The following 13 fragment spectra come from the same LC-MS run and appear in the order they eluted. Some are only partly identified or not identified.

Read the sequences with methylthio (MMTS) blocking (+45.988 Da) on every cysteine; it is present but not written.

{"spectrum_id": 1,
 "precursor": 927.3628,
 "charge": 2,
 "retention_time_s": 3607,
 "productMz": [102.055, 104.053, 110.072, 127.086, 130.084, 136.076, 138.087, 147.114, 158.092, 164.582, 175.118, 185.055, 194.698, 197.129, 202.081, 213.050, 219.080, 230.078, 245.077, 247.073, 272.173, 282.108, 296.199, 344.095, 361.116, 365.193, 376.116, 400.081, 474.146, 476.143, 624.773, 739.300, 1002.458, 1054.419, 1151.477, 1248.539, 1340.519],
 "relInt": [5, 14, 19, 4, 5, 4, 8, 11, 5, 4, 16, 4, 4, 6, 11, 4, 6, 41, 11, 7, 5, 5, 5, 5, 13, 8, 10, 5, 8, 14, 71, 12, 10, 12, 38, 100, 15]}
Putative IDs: {"NDMDEPPSGDFGGEEEK via the M+1 peak": "90%"}
PTMs: none
Elemental formula: C75H109N19O34S
Calculated monoisotopic mass: 1851.7105 Da
Intensity explained: 72%
Bonds covered: 7 of 16
Order taken from the database: N1-D2, S8-E16
What each peak is: 102.055 (immonium E) | 104.053 (immonium M) | 130.084 (y1-NH3+) | 147.114 (y1+) | 202.081 (a2+) | 213.050 (b2-NH3+) | 219.080 (int(DM-CO)) | 230.078 (b2+) | 245.077 (int(DE)) | 247.073 (int(DM)) | 344.095 (b3-NH3+) | 361.116 (b3+) | 376.116 (int(MDE)) | 476.143 (b4+) | 624.773 (y12++) | 1054.419 (y10+) | 1151.477 (y11+) | 1248.539 (y12+)

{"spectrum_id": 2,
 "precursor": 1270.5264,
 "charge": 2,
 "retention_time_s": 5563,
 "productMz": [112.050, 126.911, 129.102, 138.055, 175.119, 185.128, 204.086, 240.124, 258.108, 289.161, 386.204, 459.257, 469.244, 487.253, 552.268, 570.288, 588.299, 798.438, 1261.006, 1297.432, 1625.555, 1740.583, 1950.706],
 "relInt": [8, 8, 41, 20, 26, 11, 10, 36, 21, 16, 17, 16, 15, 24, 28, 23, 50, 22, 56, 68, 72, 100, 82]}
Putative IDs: {"KQETTPIN[Deamidated]DNVSQCCSSSYANR via the M+2 peak": "45%", "KQETTPINDN[Deamidated]VSQCCSSSYANR via the M+2 peak": "40%"}
What each peak is under the best match: 175.119 (y1+) | 258.108 (int(QE)) | 289.161 (y2+) | 386.204 (b3+) | 459.257 (a4+) | 469.244 (b4-H2O+) | 487.253 (b4+) | 570.288 (b5-H2O+) | 588.299 (b5+) | 798.438 (b7+) | 1261.006 (precursor-NH3++) | 1297.432 (y11+) | 1625.555 (y14+) | 1740.583 (y15+) | 1950.706 (y17+)

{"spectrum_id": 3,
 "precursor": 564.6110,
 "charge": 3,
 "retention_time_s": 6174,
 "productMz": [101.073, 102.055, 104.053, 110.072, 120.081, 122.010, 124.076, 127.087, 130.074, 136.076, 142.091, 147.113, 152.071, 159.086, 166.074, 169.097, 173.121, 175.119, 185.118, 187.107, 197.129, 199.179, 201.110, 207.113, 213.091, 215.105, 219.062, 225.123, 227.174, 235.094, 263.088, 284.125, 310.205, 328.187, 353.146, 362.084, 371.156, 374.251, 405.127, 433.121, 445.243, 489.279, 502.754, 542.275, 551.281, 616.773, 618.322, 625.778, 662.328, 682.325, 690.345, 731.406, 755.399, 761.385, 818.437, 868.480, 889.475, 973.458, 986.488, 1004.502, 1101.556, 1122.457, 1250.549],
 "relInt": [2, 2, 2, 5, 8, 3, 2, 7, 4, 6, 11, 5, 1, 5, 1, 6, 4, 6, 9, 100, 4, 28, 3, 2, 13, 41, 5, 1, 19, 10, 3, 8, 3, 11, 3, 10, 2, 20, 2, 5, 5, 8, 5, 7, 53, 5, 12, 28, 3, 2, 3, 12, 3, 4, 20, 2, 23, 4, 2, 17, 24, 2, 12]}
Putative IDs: {"DVLICPDASLEDARK via the M+1 peak": "99%"}
PTMs: only the fixed ones
Elemental formula: C70H119N19O25S2
Calculated monoisotopic mass: 1689.8066 Da
Intensity explained: 78%
Bonds covered: 12 of 14
Order taken from the database: D1-V2, A13-R14
What each peak is: 102.055 (immonium E) | 147.113 (y1+) | 187.107 (a2+) | 199.179 (int(LI-CO)) | 215.105 (b2+) | 227.174 (int(LI)) | 235.094 (int(IC-CO)) | 263.088 (int(IC)) | 284.125 (int(PDA)) | 328.187 (b3+) | 362.084 (int(CPD)) | 371.156 (int(PDAS)) | 374.251 (y3+) | 433.121 (int(CPDA)) | 445.243 (y8++) | 489.279 (y4+) | 502.754 (y9++) | 542.275 (y10-H2O++) | 551.281 (y10++) | 616.773 (y11-H2O++) | 618.322 (y5+) | 625.778 (y11++) | 682.325 (y12++) | 731.406 (y6+) | 818.437 (y7+) | 889.475 (y8+) | 986.488 (y9-H2O+) | 1004.502 (y9+) | 1101.556 (y10+) | 1250.549 (y11+)

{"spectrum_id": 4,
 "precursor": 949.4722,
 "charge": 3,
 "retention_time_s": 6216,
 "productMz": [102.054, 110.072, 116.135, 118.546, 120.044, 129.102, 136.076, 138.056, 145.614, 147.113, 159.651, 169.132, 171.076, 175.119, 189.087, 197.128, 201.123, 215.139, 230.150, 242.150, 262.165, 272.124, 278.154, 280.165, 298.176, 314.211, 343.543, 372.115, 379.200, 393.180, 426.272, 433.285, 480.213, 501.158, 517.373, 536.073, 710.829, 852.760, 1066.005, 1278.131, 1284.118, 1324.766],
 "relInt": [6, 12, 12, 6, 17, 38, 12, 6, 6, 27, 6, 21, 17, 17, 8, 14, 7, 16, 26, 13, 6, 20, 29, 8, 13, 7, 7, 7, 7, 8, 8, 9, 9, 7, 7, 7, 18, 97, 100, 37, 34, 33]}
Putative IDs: {"STTPVTKPLEEIEARPDMQLESDMK via the M+1 peak": "90%"}
PTMs: none
Elemental formula: C120H201N31O44S2
Calculated monoisotopic mass: 2844.3885 Da
Intensity explained: 53%
Bonds covered: 8 of 24
Order taken from the database: S1-T2, P4-K7, P8-E13, A14-E21
What each peak is: 102.054 (immonium E) | 129.102 (y1-H2O+) | 147.113 (y1+) | 171.076 (b2-H2O+) | 189.087 (b2+) | 272.124 (b3-H2O+) | 278.154 (y2+) | 280.165 (int(TPV-H2O)) | 298.176 (int(TPV)) | 393.180 (y3+) | 426.272 (int(PVTK)) | 480.213 (y4+) | 710.829 (y12++) | 852.760 (y22+++) | 1066.005 (y18++)

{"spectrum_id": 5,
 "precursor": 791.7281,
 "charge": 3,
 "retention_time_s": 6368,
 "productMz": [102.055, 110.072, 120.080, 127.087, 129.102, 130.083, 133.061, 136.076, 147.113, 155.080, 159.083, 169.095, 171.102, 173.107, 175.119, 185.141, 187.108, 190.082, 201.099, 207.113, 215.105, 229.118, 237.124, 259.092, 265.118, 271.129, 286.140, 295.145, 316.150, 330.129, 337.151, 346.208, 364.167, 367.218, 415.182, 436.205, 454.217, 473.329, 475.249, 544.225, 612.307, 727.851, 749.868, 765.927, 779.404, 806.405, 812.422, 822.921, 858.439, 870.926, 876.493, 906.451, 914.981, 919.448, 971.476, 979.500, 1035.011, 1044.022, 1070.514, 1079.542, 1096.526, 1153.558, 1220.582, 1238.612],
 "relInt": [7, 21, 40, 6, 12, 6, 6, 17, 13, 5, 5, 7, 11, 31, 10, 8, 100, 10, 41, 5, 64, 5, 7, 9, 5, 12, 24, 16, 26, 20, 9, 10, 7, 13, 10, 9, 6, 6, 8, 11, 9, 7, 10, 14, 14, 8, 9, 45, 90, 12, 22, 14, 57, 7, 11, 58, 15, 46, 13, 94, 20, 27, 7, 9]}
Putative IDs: {"DVAEEIASYRPTIDSLHEQAK via the M+1 peak": "99%"}
PTMs: none
Elemental formula: C102H162N28O37
Calculated monoisotopic mass: 2371.1656 Da
Intensity explained: 63%
Bonds covered: 12 of 20
Order taken from the database: D1-V2, Y9-D14, S15-L16, Q19-A20
What each peak is: 102.055 (immonium E) | 110.072 (immonium H) | 129.102 (y1-H2O+) | 136.076 (immonium Y) | 147.113 (y1+) | 187.108 (a2+) | 215.105 (b2+) | 229.118 (int(ID)) | 259.092 (int(EE)) | 286.140 (b3+) | 316.150 (int(IDS)) | 330.129 (int(AEE)) | 346.208 (y3+) | 415.182 (b4+) | 475.249 (y4+) | 544.225 (b5+) | 612.307 (y5+) | 779.404 (y13++) | 812.422 (y7+) | 822.921 (y14++) | 858.439 (y15++) | 914.981 (y16++) | 979.500 (y17++) | 1035.011 (y18-H2O++) | 1044.022 (y18++) | 1079.542 (y19++)

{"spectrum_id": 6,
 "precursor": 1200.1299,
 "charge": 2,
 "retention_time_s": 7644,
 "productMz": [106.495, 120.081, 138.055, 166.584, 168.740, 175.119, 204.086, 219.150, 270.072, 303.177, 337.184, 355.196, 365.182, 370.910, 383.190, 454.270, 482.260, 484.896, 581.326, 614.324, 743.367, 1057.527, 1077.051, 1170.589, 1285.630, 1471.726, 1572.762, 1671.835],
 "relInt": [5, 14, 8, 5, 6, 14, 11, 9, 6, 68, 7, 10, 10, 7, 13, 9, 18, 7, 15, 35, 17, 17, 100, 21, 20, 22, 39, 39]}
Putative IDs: {"FVPN[Deamidated]GLVVTSVDIQSVEPVDQR": "90%"}
PTMs: deamidation on N4
Elemental formula: C106H171N27O36
Calculated monoisotopic mass: 2398.2380 Da
Intensity explained: 84%
Bonds covered: 11 of 21
Order taken from the database: F1-V2, P3-V7, S10-V11, Q14-V16, P18-D20
What each peak is: 120.081 (immonium F) | 175.119 (y1+) | 219.150 (a2+) | 303.177 (y2+) | 383.190 (int(PN[Deamidated]GL)) | 482.260 (int(PN[Deamidated]GLV)) | 581.326 (int(PN[Deamidated]GLVV)) | 614.324 (y5+) | 743.367 (y6+) | 1057.527 (y9+) | 1077.051 (y20++) | 1170.589 (y10+) | 1285.630 (y11+) | 1471.726 (y13+) | 1572.762 (y14+) | 1671.835 (y15+)

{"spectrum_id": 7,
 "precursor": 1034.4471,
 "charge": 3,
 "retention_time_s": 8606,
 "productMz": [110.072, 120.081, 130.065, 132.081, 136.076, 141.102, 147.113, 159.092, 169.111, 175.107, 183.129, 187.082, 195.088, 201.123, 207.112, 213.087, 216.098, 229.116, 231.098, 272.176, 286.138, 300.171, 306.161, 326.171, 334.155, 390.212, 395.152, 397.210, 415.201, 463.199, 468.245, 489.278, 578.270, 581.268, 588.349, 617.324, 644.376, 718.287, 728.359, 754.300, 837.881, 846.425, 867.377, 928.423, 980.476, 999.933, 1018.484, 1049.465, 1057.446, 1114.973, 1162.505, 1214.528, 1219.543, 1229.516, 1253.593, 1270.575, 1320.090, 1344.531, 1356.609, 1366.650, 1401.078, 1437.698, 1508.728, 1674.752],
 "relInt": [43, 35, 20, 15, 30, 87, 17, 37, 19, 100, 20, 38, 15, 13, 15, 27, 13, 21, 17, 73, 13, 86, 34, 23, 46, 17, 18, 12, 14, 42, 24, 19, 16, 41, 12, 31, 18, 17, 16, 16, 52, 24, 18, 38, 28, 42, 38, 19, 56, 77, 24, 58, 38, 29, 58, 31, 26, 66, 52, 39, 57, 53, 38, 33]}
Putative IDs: {"LWLDNTEN[Deamidated]DLNQGDDHGFSPLHWACR via the M+1 peak": "65%", "LWLDN[Deamidated]TENDLNQGDDHGFSPLHWACR via the M+1 peak": "20%"}
What each peak is under the best match: 110.072 (immonium H) | 120.081 (immonium F) | 159.092 (immonium W) | 272.176 (a2+) | 300.171 (b2+) | 395.152 (y3+) | 718.287 (y5+) | 928.423 (y7+) | 999.933 (y17++) | 1057.446 (y18++) | 1114.973 (y19++) | 1162.505 (y9+) | 1219.543 (y10+) | 1344.531 (y23++) | 1356.609 (y11+) | 1401.078 (y24++)

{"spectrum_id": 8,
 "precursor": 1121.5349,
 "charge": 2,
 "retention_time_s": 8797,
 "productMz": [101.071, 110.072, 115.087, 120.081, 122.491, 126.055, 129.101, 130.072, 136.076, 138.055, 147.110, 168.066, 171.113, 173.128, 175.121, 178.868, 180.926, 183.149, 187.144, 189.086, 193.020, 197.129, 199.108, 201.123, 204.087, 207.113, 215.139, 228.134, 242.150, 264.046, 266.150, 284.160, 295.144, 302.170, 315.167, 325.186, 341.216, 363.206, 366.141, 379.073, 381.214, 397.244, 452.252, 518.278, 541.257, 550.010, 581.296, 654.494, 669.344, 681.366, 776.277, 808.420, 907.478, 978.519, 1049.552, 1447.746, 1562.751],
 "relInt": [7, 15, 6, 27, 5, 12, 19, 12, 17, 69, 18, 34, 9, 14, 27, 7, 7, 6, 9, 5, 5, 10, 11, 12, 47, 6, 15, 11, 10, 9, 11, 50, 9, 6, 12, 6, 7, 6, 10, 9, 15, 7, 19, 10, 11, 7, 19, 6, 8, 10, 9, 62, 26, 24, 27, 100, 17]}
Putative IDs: {"LTSLNCDPTEAAAVGAVEASFK via the M+2 peak": "98%"}
PTMs: only the fixed ones
Elemental formula: C95H154N24O34S2
Calculated monoisotopic mass: 2239.0501 Da
Intensity explained: 58%
Bonds covered: 11 of 21
Order taken from the database: L1-T2, L4-C6, P8-A11, G15-V17, S20-K22
What each peak is: 120.081 (immonium F) | 129.101 (y1-H2O+) | 171.113 (int(AV)) | 173.128 (int(SL-CO)) | 187.144 (a2+) | 189.086 (int(TS)) | 197.129 (b2-H2O+) | 199.108 (int(PT)) | 201.123 (int(SL)) | 215.139 (b2+) | 228.134 (int(LN)) | 242.150 (int(AAV)) | 264.046 (int(NC)) | 284.160 (b3-H2O+) | 302.170 (b3+) | 315.167 (int(SLN)) | 363.206 (y3-H2O+) | 379.073 (int(NCD)) | 381.214 (y3+) | 397.244 (b4-H2O+) | 452.252 (y4+) | 581.296 (y5+) | 808.420 (y8+) | 907.478 (y9+) | 978.519 (y10+) | 1049.552 (y11+) | 1447.746 (y15+) | 1562.751 (y16+)

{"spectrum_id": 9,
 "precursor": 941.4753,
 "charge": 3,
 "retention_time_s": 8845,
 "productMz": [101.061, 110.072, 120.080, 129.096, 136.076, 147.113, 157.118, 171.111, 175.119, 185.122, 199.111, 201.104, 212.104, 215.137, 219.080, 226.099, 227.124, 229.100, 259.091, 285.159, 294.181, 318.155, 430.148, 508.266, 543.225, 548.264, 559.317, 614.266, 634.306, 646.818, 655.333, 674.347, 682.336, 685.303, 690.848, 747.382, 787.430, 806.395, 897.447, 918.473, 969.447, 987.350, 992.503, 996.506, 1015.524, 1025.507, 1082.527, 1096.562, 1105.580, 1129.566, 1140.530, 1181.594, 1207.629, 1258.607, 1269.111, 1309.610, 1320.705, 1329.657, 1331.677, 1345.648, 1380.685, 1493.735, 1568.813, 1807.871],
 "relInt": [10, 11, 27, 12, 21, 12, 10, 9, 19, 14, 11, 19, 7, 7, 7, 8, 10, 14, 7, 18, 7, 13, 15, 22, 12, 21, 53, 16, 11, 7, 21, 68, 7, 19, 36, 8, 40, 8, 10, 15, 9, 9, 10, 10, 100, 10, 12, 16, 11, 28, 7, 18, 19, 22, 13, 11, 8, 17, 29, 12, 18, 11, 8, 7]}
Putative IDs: {"LGNPSEYAHLVQALAENPMIN[Deamidated]GEVVR": "99%"}
PTMs: deamidation on N21
Elemental formula: C123H196N34O40S
Calculated monoisotopic mass: 2821.4069 Da
Intensity explained: 57%
Bonds covered: 16 of 25
Order taken from the database: L1-G2, P4-H9, G22-V25
What each peak is: 110.072 (immonium H) | 136.076 (immonium Y) | 171.111 (b2+) | 175.119 (y1+) | 201.104 (int(PM-CO)) | 212.104 (int(NP)) | 229.100 (int(PM)) | 285.159 (b3+) | 508.266 (y9++) | 559.317 (y5+) | 646.818 (b12-NH3++) | 655.333 (b12++) | 674.347 (y6+) | 682.336 (b13-NH3++) | 690.848 (b13++) | 747.382 (b14++) | 787.430 (y7+) | 918.473 (y8+) | 969.447 (b9+) | 1015.524 (y9+) | 1082.527 (b10+) | 1129.566 (y10+) | 1181.594 (b11+) | 1258.607 (y11+) | 1329.657 (y12+) | 1380.685 (b13+)

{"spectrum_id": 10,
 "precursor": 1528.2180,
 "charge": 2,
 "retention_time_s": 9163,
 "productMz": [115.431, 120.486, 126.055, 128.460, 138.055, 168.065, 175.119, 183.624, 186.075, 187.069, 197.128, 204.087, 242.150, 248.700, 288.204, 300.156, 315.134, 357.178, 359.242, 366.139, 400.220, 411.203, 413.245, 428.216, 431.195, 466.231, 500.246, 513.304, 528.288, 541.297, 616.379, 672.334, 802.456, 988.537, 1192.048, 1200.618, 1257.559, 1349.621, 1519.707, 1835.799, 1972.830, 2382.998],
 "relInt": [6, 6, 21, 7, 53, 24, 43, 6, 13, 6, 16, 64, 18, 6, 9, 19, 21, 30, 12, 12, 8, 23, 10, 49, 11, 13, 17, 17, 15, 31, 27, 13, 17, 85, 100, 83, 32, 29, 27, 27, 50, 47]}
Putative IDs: {"LQDALMPVVDHEQCTQPDWWGSLAIR via the M+1 peak": "99%"}
PTMs: only the fixed ones
Elemental formula: C134H204N36O40S3
Calculated monoisotopic mass: 3053.4198 Da
Intensity explained: 61%
Bonds covered: 13 of 25
Order taken from the database: L1-Q2, P7-H11, E12-Q16, P17-D18, G21-L23
What each peak is: 175.119 (y1+) | 187.069 (int(DA)) | 197.128 (int(PV)) | 242.150 (b2+) | 288.204 (y2+) | 300.156 (int(DAL)) | 357.178 (b3+) | 359.242 (y3+) | 400.220 (a4+) | 428.216 (b4+) | 431.195 (int(DALM)) | 513.304 (a5+) | 541.297 (b5+) | 616.379 (y6+) | 672.334 (b6+) | 802.456 (y7+) | 988.537 (y8+) | 1192.048 (y20++) | 1200.618 (y10+) | 1257.559 (y21++) | 1349.621 (y23++) | 1835.799 (y15+)

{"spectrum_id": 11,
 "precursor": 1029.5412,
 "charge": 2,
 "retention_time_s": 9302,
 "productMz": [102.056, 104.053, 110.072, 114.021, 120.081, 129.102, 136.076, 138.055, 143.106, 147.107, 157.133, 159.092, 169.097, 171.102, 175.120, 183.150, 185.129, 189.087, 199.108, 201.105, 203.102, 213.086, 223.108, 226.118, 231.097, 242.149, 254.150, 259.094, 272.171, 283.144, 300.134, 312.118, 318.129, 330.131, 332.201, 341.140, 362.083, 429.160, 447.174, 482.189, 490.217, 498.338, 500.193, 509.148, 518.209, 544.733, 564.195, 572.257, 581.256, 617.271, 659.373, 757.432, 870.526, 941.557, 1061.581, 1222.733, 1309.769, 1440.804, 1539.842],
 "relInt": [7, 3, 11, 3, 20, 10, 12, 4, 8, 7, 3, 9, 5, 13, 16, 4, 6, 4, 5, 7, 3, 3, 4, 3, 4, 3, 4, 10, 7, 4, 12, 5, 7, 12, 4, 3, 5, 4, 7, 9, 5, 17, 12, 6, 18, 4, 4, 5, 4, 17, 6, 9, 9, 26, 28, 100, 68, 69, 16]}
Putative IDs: {"STEEAVMSPAIAIMQPILR via the M+1 peak": "99%"}
PTMs: none
Elemental formula: C89H153N23O28S2
Calculated monoisotopic mass: 2056.0697 Da
Intensity explained: 65%
Bonds covered: 12 of 18
Order taken from the database: S1-T2, P9-I11, M14-Q15, P16-L18
What each peak is: 102.056 (immonium E) | 104.053 (immonium M) | 157.133 (int(AI-CO)) | 169.097 (int(PA)) | 175.120 (y1+) | 185.129 (int(AI)) | 189.087 (b2+) | 203.102 (int(TE-CO)) | 213.086 (int(TE-H2O)) | 226.118 (int(QP)) | 231.097 (int(TE)) | 259.094 (int(EE)) | 312.118 (int(EEA-H2O)) | 318.129 (b3+) | 330.131 (int(EEA)) | 429.160 (b4-H2O+) | 447.174 (b4+) | 490.217 (a5+) | 498.338 (y4+) | 500.193 (b5-H2O+) | 518.209 (b5+) | 617.271 (b6+) | 757.432 (y6+) | 870.526 (y7+) | 941.557 (y8+) | 1222.733 (y11+) | 1309.769 (y12+) | 1440.804 (y13+)

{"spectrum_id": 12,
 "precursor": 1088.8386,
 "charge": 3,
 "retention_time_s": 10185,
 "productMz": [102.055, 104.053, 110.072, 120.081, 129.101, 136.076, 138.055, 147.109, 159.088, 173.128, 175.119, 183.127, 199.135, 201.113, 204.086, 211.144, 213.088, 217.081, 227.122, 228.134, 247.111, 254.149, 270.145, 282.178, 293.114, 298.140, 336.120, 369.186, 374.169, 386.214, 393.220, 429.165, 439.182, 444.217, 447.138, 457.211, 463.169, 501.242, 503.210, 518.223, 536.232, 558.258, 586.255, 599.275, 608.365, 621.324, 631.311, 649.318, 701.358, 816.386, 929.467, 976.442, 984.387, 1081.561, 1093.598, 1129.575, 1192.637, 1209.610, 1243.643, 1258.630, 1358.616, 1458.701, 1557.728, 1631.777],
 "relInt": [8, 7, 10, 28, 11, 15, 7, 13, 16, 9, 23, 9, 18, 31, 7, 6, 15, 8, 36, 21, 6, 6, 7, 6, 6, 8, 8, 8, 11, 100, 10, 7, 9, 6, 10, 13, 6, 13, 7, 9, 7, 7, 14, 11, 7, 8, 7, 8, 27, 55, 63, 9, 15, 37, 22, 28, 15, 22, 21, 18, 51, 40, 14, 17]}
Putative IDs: {"SLGYDLPMVEEGEPDPEFESILDTVDPNR via the M+1 peak": "90%"}
PTMs: none
Elemental formula: C142H215N33O53S
Calculated monoisotopic mass: 3262.4864 Da
Intensity explained: 51%
Bonds covered: 11 of 28
Order taken from the database: S1-D5, P7-D15, P16-F18, S20-I21, T24-V25, P27-N28
What each peak is: 102.055 (immonium E) | 104.053 (immonium M) | 120.081 (immonium F) | 136.076 (immonium Y) | 173.128 (a2+) | 175.119 (y1+) | 211.144 (int(LP)) | 213.088 (int(PD)) | 217.081 (int(ES)) | 336.120 (int(GYD)) | 369.186 (y3-NH3+) | 374.169 (int(PEF)) | 386.214 (y3+) | 439.182 (int(EPDP)) | 457.211 (int(DLPM)) | 501.242 (y4+) | 503.210 (int(PEFE)) | 518.223 (b5-H2O+) | 536.232 (b5+) | 586.255 (int(PMVEE)) | 621.324 (a6+) | 631.311 (b6-H2O+) | 649.318 (b6+) | 701.358 (y6+) | 816.386 (y7+) | 929.467 (y8+) | 1129.575 (y10+) | 1258.630 (y11+) | 1631.777 (y14+)

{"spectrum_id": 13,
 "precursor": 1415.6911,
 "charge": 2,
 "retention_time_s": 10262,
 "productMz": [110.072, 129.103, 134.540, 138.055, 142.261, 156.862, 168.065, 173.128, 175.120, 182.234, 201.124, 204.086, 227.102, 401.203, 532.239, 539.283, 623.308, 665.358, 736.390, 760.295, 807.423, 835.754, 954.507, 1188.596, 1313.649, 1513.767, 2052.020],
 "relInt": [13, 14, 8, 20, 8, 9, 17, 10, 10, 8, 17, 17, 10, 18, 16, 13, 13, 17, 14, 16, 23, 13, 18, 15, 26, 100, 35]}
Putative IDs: {"TVAEMMNPEAQLPEVYAFAANLYQK via the M+2 peak": "90%"}
PTMs: none
Elemental formula: C127H194N30O39S2
Calculated monoisotopic mass: 2827.3561 Da
Intensity explained: 67%
Bonds covered: 10 of 24
Order taken from the database: T1-V2, A3-E4, M6-N7, P8-L12, P13-V15, Y16-A17, N21-K25
What each peak is: 129.103 (y1-H2O+) | 173.128 (a2+) | 201.124 (b2+) | 227.102 (int(PE)) | 401.203 (b4+) | 532.239 (b5+) | 539.283 (int(PEAQL)) | 665.358 (y5+) | 736.390 (y6+) | 760.295 (b7-NH3+) | 807.423 (y7+) | 954.507 (y8+) | 1188.596 (y10+) | 1513.767 (y13+) | 2052.020 (y18+)

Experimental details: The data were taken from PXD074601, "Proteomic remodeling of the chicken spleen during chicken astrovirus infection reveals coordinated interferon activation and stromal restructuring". Biological source: Gallus gallus. The study asks how chicken astrovirus infection, linked to white chick syndrome, changes the spleen proteome. Twenty-one-day-old specific-pathogen-free White Leghorn chickens were orally infected with the virus or given PBS, and spleens taken 4 days later were compared by label-free quantitative proteomics and integrated with earlier RNA-seq data. The sample: strain: specific-pathogen-free White Leghorn; material: spleen; time: 4 days post-infection. Protease used: trypsin. Instrument used: Q Exactive.